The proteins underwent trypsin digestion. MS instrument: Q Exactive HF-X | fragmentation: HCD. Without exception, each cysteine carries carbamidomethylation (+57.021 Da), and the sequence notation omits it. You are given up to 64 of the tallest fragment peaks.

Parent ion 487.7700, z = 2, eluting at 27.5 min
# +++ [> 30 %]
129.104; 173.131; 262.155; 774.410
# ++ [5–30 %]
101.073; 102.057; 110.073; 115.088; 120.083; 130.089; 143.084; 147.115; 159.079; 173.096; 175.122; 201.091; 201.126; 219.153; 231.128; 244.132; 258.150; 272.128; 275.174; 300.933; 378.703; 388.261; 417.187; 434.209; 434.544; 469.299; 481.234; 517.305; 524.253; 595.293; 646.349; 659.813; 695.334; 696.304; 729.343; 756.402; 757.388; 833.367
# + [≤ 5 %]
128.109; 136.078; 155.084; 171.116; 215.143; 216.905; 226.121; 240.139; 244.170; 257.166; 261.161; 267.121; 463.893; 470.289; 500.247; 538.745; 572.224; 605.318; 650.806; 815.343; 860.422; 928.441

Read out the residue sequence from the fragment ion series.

Neutral mass 973.525 Da (precursor m/z 487.7700, 2+).

y ions read from the C-terminal end; the starting point is water plus a proton (19.018):
y1 147.115: +128.097 = K
y2 275.174: +128.059 = Q
y3 388.261: +113.087 = L/I
y4 517.305: +129.044 = E
y5 646.349: +129.044 = E
y6 774.410: +128.061 = Q
From the final y ion to the full peptide (MH+): 200.12 = maybe L/I + S, or T + V; order not shown

Combined: <gap 200.12>QEELQK. These steps give only the mass of each gap. Read L as L or I.

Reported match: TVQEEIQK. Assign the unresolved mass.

200.12: TV, 200.116 by calculation
The peptide's calculated mass is 973.508 Da.

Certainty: 0.99
Ions assigned:
| m/z | ion |
|---|---|
| 101.073 | Imm-Q |
| 102.057 | Imm-E |
| 129.104 | y1-H2O |
| 130.089 | y1-NH3 |
| 147.115 | y1 |
| 173.131 | a2 |
| 201.126 | b2 |
| 257.166 | y2-H2O |
| 258.150 | y2-NH3 |
| 275.174 | y2 |
| 378.703 | y6-H2O(2+) |
| 388.261 | y3 |
| 517.305 | y4 |
| 646.349 | y5 |
| 756.402 | y6-H2O |
| 757.388 | y6-NH3 |
| 774.410 | y6 |